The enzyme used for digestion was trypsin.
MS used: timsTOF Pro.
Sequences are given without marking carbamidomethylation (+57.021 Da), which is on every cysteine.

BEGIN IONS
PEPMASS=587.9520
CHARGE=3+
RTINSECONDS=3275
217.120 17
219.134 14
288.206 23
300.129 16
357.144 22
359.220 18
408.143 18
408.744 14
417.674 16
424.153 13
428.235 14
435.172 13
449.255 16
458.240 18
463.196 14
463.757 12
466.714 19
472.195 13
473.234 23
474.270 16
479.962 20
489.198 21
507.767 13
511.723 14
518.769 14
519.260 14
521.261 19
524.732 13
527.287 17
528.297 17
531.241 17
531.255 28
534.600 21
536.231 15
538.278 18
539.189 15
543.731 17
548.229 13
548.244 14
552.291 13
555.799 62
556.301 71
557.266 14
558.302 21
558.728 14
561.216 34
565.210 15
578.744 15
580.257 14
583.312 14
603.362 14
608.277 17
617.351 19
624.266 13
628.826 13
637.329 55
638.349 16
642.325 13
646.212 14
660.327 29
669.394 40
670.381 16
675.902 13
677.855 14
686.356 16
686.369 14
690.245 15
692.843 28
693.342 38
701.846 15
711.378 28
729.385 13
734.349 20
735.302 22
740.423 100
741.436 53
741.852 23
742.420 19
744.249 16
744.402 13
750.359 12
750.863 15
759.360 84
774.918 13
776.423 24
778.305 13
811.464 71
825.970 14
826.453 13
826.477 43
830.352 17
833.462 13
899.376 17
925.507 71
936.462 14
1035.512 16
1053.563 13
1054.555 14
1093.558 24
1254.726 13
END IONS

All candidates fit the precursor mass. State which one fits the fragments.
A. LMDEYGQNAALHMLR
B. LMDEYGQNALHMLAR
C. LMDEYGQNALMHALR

A (LMDEYGQNAALHMLR). Count the b and y ions that match: 13 for A, 10 for B and 11 for C.

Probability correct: 0.99
Peak labels: 288.206 y2, 556.301 y4, 669.394 y5, 740.423 y6, 811.464 y7, 925.507 y8, 1053.563 y9, 527.287 y9(2+), 555.799 y10(2+), 637.329 y11(2+), 701.846 y12(2+), 759.360 y13(2+), 489.198 b4, 518.769 y9-NH3(2+), 1093.558 y10-NH3, 628.826 y11-NH3(2+), 692.843 y12-H2O(2+), 693.342 y12-NH3(2+), 750.359 y13-H2O(2+), 750.863 y13-NH3(2+), 300.129 internal-GQN, 408.143 internal-DEY, 463.196 internal-YGQN